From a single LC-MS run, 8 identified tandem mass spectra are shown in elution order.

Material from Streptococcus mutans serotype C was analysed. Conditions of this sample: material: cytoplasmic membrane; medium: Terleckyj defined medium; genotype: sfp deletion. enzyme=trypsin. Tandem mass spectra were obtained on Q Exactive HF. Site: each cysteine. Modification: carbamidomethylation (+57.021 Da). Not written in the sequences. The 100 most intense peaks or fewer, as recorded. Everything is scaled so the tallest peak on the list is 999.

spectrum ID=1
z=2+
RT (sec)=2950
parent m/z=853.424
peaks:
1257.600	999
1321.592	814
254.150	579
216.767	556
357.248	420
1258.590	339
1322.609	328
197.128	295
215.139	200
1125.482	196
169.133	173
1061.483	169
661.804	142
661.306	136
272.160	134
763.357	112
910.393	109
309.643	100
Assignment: LTGIPVSQM[Oxidation]GSSDIER (highly likely)
Residues whose order the peaks leave open: L1-T2, P5-V6, S7-Q8, G10-R16
Interpreted peaks:
b2-H2O+: 197.13
b2+: 215.14
b3-H2O+: 254.15
b3+: 272.16
y12++: 661.31
y12++ 13C: 661.80
y7+: 763.36
y8+: 910.39
y10-CH4SO+: 1061.48
y10+: 1125.48
y12-CH4SO+: 1257.60
y12+: 1321.59

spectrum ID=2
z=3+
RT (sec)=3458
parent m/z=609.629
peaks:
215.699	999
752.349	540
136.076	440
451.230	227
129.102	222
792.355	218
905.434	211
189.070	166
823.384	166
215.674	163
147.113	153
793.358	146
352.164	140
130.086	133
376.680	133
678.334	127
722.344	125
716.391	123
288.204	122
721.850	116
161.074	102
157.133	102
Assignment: VHDVPEDLVAPYESEK (highly likely)
Residues whose order the peaks leave open: V1-D3, P5-D7, P11-E15
Interpreted peaks:
y1-H2O+: 129.10
y1-NH3+: 130.09
Imm-Y: 136.08
y1+: 147.11
b3+: 352.16
y6++: 376.68
b4+: 451.23
y6+: 752.35
b7+: 792.36
b7+ 13C: 793.36
y7+: 823.38
b8+: 905.43

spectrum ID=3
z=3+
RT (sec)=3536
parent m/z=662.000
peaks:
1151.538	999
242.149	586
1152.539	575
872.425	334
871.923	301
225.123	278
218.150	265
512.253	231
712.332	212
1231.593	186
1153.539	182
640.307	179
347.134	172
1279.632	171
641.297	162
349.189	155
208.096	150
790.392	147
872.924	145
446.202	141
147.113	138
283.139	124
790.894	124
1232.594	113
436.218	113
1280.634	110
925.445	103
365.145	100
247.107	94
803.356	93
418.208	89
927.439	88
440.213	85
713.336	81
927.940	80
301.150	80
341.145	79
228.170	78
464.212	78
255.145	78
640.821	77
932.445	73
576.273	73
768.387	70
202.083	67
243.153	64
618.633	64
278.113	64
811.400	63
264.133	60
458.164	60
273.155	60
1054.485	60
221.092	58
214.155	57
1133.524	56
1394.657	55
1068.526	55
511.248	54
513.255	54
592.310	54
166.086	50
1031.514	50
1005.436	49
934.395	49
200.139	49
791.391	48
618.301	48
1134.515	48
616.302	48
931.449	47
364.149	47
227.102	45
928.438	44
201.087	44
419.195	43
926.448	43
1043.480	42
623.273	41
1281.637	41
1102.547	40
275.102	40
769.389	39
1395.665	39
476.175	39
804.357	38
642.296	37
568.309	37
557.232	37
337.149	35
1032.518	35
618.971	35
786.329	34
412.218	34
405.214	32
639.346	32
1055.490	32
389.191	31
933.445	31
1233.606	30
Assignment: IQYGGSVKPENVAEYMAK (almost certain)
Residues whose order the peaks leave open: I1-Q2, G4-V7
Interpreted peaks:
y1+: 147.11
y2-H2O+: 200.14
int(AE): 201.09
int(GGS): 202.08
a2+: 214.16
y2+: 218.15
int(YG): 221.09
b2-NH3+: 225.12
int(PE): 227.10
int(VK): 228.17
b2+: 242.15
b2+ 13C: 243.15
int(YGG): 278.11
int(GGSV): 301.15
int(PEN): 341.15
y3+: 349.19
int(AEY): 364.15
int(YGGS): 365.15
b3+: 405.21
int(PENV): 440.21
int(PENVA): 511.25
y4+: 512.25
y4+ 13C: 513.26
y10++: 576.27
y5+: 641.30
y5+ 13C: 642.30
y6+: 712.33
y6+ 13C: 713.34
y15++: 790.39
y15++ 13C: 790.89
y15++ 13C2: 791.39
y7+: 811.40
y16++: 871.92
y16++ 13C: 872.43
y16++ 13C2: 872.92
y8+: 925.45
y8+ 13C: 926.45
y17-NH3++: 927.44
y17-NH3++ 13C: 927.94
y17-NH3++ 13C2: 928.44
y9+: 1054.49
y9+ 13C: 1055.49
y10-H2O+: 1133.52
y10+: 1151.54
y10+ 13C: 1152.54
y10+ 13C2: 1153.54
y11+: 1279.63
y11+ 13C: 1280.63
y11+ 13C2: 1281.64

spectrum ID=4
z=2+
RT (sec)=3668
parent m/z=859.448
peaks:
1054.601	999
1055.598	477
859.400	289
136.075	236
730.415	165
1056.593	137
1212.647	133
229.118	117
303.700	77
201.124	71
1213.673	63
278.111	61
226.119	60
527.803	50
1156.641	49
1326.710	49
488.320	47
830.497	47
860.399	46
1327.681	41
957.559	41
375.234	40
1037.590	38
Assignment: EVYNGTPQVNQISLR (almost certain)
Residues whose order the peaks leave open: E1-V2, N4-T6, Q8-V9, N10-Q11, S13-R15
Interpreted peaks:
Imm-Y: 136.08
a2+: 201.12
int(PQ): 226.12
b2+: 229.12
int(YN): 278.11
y3+: 375.23
y4+: 488.32
y9++: 527.80
y6+: 730.42
y8+: 957.56
y9+: 1054.60
y9+ 13C: 1055.60
y9+ 13C2: 1056.59
y12+: 1326.71

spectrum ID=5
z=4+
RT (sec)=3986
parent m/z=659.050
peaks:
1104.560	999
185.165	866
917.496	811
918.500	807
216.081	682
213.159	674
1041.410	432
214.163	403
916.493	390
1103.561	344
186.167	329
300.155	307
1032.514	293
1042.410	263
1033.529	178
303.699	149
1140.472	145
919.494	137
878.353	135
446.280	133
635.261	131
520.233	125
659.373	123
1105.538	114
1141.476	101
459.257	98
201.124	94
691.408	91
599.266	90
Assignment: AIDITNHEDSFHLVYNEDEESR (highly likely)
Residues whose order the peaks leave open: A1-D3, I4-L13, N16-E17, E19-R22
Interpreted peaks:
b3+: 300.16
y4+: 520.23
y5+: 635.26
y7+: 878.35
y8+: 1041.41
y8+ 13C: 1042.41
y9+: 1140.47
y9+ 13C: 1141.48

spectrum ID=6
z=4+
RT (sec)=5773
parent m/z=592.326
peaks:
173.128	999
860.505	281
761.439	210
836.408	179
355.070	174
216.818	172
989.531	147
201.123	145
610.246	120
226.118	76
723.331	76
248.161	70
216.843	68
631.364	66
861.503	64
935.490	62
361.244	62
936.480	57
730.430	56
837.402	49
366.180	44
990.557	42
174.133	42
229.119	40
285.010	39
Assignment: SIDELHDLLVNKEVSALELTK (highly likely)
Residues whose order the peaks leave open: S1-I2, D3-E13, S15-E18, T20-K21
Interpreted peaks:
a2+: 173.13
a2+ 13C: 174.13
b2+: 201.12
int(ID): 229.12
y2+: 248.16
y3+: 361.24
y7+: 761.44
y8+: 860.51
y8+ 13C: 861.50

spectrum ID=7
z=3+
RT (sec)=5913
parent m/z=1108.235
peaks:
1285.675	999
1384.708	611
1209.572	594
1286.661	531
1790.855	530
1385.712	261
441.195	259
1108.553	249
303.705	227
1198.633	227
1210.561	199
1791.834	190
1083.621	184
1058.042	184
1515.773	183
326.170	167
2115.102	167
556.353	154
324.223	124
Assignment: KTPEVDQFYTPLLSSTMVSDELERPNVVK (highly likely)
Residues whose order the peaks leave open: K1-V5, D6-T10, P11-T16, M17-V18, E21-R24, P25-K29
Interpreted peaks:
int(PEV): 326.17
int(PEVD): 441.20
y5+: 556.35
y9+: 1083.62
y10+: 1198.63
b10+: 1209.57
y11+: 1285.68
y24++: 1384.71
y13+: 1515.77
b16-NH3+: 1790.86

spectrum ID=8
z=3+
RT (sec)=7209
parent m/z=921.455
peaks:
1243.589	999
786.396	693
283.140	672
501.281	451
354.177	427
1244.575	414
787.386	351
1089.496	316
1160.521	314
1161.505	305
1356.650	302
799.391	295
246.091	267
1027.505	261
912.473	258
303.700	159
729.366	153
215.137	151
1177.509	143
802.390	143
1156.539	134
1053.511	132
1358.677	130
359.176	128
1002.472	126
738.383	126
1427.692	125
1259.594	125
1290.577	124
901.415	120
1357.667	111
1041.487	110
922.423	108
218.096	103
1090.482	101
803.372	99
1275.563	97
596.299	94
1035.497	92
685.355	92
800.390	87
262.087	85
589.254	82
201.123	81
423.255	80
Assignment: TVGENIYYIPGQAISEDINFDYIK (highly likely)
Residues whose order the peaks leave open: T1-V2, G3-I9, P10-Q12, F20-D21, Y22-K24
Interpreted peaks:
b2+: 201.12
int(PGQ): 283.14
int(PGQA): 354.18
y3+: 423.26
b6-H2O+: 596.30
y5+: 685.36
y6+: 799.39
y6+ 13C: 800.39
y7+: 912.47
y8+: 1027.51
b9-H2O+: 1035.50
b9+: 1053.51
y9+: 1156.54
y10+: 1243.59
y21-NH3++: 1244.58
y11+: 1356.65
y12+: 1427.69
Probably co-isolated: NMITGAAQM[Oxidation]DGAILVVASTDGPMPQTR (3+), giving b2+ 246.09, y6+ 729.37, y8+ 901.42, y10+ 1089.50, y11+ 1160.52, y12+ 1259.59, b13+ 1290.58